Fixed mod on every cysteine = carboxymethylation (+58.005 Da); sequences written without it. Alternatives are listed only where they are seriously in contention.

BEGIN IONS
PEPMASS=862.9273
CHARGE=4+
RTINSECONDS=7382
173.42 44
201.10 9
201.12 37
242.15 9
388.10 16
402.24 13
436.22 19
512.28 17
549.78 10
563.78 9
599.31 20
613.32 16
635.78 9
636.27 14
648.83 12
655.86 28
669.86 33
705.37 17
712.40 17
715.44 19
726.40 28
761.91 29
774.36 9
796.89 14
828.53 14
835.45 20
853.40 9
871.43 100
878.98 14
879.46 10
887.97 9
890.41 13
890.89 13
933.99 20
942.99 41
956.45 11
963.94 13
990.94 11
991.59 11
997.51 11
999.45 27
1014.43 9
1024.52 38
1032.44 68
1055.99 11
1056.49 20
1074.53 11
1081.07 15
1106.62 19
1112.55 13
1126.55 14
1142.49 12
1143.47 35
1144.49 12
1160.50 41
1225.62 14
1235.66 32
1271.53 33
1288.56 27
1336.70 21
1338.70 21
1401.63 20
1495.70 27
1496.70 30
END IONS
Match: DLGEEHFKGLVLIAFSQYLQQCPFDEHVK
Estimated confidence: 99%
Alternative assignments: nothing close
Modifications: only the fixed ones
Chemical formula: C158H234N38O47S
Theoretical neutral mass: 3447.6809 Da
Backbone bonds with an ion: 14 of 28
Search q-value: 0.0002
Protein match: Albumin (ALB, P02769)
Taxon: Bos taurus
Observed mass: 3447.680 Da
Marked peaks:
871.43: y7
1032.44: y8
1160.50: y9
942.99: b17++
1024.52: b18++
201.12: a2
1143.47: y9-NH3
1271.53: y10-NH3
669.86: b12++
761.91: b14++
726.40: b13++
1288.56: y10
999.45: y16++
1338.70: b12
933.99: b17-H2O++
835.45: b15++
1401.63: y11
1056.49: y17++ iso1
436.22: y7++
512.28: y4
613.32: b11++
1081.07: b19++
636.27: y10-NH3++
1225.62: b11
1126.55: b10
890.41: y14++
1112.55: y18++
963.94: y15++
1142.49: y9-H2O
956.45: b8
1055.99: y17++
990.94: y16-NH3++
1014.43: y8-H2O
635.78: y10-H2O++
563.78: b10++
242.15: internal LQ

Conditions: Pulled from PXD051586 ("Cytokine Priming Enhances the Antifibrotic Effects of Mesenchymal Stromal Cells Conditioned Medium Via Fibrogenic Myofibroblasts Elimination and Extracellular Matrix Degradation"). Species of origin: Homo sapiens. Recorded for this sample: strain: adipose-derived mesenchymal stromal cells; material: conditioned medium; treatment: none (resting); extract: proteins retained on 3 kDa filter. Peptides were generated by digestion with trypsin. Instrument of acquisition: Orbitrap Fusion.